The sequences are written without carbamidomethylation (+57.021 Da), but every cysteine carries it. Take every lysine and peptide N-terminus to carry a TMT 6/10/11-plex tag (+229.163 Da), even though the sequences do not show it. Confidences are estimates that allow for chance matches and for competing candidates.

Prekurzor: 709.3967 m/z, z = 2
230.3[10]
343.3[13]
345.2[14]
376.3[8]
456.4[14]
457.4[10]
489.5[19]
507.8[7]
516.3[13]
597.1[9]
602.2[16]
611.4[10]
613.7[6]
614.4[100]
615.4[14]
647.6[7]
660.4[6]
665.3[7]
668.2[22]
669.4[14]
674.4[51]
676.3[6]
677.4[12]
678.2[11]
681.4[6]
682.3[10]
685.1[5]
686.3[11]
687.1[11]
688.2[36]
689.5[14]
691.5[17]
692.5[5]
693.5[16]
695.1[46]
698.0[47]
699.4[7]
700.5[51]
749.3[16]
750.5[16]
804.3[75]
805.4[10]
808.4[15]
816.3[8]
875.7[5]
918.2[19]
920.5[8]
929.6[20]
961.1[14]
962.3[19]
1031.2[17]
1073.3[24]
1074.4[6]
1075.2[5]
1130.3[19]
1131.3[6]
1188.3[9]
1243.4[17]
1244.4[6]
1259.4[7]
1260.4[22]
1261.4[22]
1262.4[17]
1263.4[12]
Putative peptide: DGSLSDNLVLR (99%)
Chemical formula: C57[13C]4H105N16[15N]O21; Error: +0.9 ppm; Explained intensity: 39%; From protein: FRAS1-related extracellular matrix protein 2 (FREM2, Q5SZK8); Location: 525-535; Residues the ladder does not order: G2-S3, S5-D6
Interpreted peaks: 345.2 (b1), 597.1 (y5-NH3), 602.2 (b4), 614.4 (y5), 615.4 (y5 M+1), 700.5 (precursor-H2O++), 804.3 (b6), 805.4 (b6 M+1), 816.3 (y7), 918.2 (b7), 929.6 (y8), 1031.2 (b8), 1073.3 (y10), 1074.4 (y10 M+1), 1130.3 (b9), 1131.3 (b9 M+1), 1243.4 (b10), 1244.4 (b10 M+1)

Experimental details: The sample originates from Homo sapiens. Experimental condition: run type: fraction series; material: hiPSC-derived pancreatic endocrine cells and adult pancreatic islets (mixed in TMT pool); extract: basic pH reversed-phase peptide fraction. Protein cleavage by trypsin. Recorded with CID fragmentation (instrument: Orbitrap Fusion). Fragment m/z values are accurate only to about 0.5.